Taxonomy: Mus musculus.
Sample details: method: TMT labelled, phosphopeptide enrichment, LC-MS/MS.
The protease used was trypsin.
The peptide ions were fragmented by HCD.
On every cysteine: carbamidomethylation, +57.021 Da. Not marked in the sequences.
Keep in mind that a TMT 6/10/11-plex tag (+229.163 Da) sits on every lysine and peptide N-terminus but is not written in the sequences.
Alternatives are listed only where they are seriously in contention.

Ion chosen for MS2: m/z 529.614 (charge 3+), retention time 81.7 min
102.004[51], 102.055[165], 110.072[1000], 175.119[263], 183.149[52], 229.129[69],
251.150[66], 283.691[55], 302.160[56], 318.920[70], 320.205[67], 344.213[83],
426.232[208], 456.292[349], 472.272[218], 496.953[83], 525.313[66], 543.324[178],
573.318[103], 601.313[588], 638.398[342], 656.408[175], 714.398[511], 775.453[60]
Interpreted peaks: 110.072 imm(H), 601.313 b3, 714.398 b4, 456.292 y4, 638.398 y6-H3PO4, 175.119 y1, 472.272 b2, 426.232 b5^2, 102.055 imm(E), 573.318 a3, 344.213 b1, 496.953 precursor-H3PO4^3, 229.129 y2-NH3, 525.313 y5-H3PO4, 251.150 internal IH, 775.453 y7-H3PO4
Call: NQEIHLS[+79.9663]PIAR [99%]
Modified residues: phosphorylation on S7
Calculated monoisotopic mass: 1585.8180 Da
Share of listed intensity explained: 86%
Bonds covered: 7 of 10
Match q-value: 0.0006
From protein: Receptor-type tyrosine-protein phosphatase R (Ptprr, Q62132)
Position in protein: 265-275
Stretches of unproven order: L6-S7, P8-A10